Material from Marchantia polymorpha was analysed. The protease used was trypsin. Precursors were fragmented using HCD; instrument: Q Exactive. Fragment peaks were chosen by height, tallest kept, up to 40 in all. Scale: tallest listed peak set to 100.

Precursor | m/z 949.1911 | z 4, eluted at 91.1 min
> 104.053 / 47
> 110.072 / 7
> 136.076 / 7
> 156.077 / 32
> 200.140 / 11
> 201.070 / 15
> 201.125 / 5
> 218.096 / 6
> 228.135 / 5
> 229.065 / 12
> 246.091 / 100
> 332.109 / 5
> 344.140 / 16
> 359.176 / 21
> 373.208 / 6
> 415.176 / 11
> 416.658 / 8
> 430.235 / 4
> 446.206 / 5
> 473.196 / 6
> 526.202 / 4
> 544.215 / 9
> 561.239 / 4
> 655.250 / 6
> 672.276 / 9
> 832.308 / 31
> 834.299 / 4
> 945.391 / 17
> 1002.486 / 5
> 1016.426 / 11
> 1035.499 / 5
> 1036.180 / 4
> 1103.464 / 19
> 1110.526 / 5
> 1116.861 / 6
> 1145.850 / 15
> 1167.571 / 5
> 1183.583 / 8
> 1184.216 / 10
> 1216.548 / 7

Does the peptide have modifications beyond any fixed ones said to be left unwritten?
The answer is yes: carbamidomethylation on C28.

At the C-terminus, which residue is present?
It is histidine (H).

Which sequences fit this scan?
MNLSDEVDLEDYVSRPDKISAAEISAIC(cam)QEAGMH
Assignment confidence: almost certain, 99%

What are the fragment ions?
* 156.077 = y(1)
* 344.140 = y(3)
* 415.176 = y(4)
* 544.215 = y(5)
* 672.276 = y(6)
* 832.308 = y(7)
* 416.658 = y(7)²⁺
* 945.391 = y(8)
* 473.196 = y(8)²⁺
* 1016.426 = y(9)
* 1103.464 = y(10)
* 1216.548 = y(11)
* 1002.486 = y(27)³⁺
* 1035.499 = y(28)³⁺
* 1116.861 = y(30)³⁺
* 1145.850 = y(31)³⁺
* 246.091 = b(2)
* 359.176 = b(3)
* 446.206 = b(4)
* 561.239 = b(5)
* 1110.526 = b(19)²⁺
* 526.202 = y(5)-H2O
* 655.250 = y(6)-NH3
* 229.065 = b(2)-NH3
* 218.096 = a(2)
* 200.140 = internal NL-CO
* 201.125 = internal LS
* 228.135 = internal NL
* 332.109 = internal SDE
* 104.053 = Imm-M
* 110.072 = Imm-H
* 136.076 = Imm-Y

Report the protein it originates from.
26S proteasome regulatory subunit 6B homolog (AXG93_3310s1180, A0A176W110), residues 349 to 382.

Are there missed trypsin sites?
The sequence shows 1: after K18.